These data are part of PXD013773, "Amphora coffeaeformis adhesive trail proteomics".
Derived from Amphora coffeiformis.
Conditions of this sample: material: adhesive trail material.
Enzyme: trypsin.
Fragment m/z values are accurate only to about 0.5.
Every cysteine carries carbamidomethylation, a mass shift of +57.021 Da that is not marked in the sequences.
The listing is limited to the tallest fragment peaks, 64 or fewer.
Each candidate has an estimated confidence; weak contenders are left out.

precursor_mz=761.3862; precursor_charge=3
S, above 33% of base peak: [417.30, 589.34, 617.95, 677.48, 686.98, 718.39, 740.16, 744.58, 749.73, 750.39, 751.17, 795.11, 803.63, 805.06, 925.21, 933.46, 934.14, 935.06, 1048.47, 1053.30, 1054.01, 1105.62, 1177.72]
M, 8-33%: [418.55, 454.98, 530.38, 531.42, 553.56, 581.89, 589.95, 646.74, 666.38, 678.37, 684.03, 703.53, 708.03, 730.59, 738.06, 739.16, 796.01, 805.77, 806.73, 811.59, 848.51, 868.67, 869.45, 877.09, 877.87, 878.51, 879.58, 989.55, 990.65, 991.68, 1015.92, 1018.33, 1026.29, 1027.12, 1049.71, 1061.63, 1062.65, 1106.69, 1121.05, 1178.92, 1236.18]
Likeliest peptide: K[Methyl]M[Oxidation]ATVVTSSGQGGGGSVTTAANE[Methyl]K
Confidence: speculative
Alternative assignments: K[Methyl]M[Oxidation]ATVVTSSGQGGGGSVTTAANEK[Methyl] [speculative]
The fragments leave the site open.
Measured neutral mass: 2281.137 Da
Fragment ions for the first candidate: y11 (1048.47); y12 (1105.62); y12^2+ (553.56); y13^2+ (581.89); b8 (848.51); b12 (1177.72); b12^2+ (589.34); b13^2+ (617.95); b14^2+ (646.74); y12 13C (1106.69); b12 13C (1178.92)